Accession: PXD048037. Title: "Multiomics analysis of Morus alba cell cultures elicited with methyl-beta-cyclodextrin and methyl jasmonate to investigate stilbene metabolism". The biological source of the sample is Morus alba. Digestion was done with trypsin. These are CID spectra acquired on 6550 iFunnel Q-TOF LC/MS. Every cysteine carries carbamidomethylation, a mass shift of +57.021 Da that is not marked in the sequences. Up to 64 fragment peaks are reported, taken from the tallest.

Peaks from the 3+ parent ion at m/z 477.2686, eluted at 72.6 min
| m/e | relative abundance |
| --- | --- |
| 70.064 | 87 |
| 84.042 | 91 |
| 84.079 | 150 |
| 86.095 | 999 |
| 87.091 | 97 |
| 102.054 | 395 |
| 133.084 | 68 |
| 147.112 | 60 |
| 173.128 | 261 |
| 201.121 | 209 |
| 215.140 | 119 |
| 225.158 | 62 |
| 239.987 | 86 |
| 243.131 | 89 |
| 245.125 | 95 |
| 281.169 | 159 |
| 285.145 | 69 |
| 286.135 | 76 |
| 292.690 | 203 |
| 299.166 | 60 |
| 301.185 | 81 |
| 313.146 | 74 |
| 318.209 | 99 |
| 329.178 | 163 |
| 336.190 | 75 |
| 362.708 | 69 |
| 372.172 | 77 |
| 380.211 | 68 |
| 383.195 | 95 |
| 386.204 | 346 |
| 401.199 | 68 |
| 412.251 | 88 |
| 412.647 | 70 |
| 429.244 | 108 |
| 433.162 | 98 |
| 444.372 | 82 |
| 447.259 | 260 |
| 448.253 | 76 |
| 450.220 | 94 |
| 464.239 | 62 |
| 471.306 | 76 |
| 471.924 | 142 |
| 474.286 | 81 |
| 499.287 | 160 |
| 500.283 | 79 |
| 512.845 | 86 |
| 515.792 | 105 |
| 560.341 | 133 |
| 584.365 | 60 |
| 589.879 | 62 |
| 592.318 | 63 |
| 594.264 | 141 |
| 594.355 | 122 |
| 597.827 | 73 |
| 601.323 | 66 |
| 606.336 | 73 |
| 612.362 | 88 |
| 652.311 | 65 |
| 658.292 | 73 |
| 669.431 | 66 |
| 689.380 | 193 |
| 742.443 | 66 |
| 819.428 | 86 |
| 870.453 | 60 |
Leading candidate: TVQGLIEELEK(+43.01)K - favoured, 80%; else TVQGLIEELEKK(+43.01) - outside chance, 5%
The site of the modification is ambiguous.
Source protein: RuBisCO large subunit-binding protein subunit alpha (L484_007494, W9SAI5)
Explained peaks, assuming the first:
147.112 → y1
318.209 → y2
447.259 → y3
560.341 → y4
689.380 → y5
201.121 → b2
329.178 → b3
386.204 → b4
499.287 → b5
612.362 → b6
870.453 → b8
429.244 → y3-H2O
336.190 → y5-H2O++
401.199 → y6-NH3++
606.336 → y10-H2O++
594.355 → b6-H2O
173.128 → a2
301.185 → a3
215.140 → internal IE-CO
243.131 → internal IE
372.172 → internal IEE
412.251 → internal QGLI
84.079 → imm K-NH3
86.095 → imm L/I
102.054 → imm E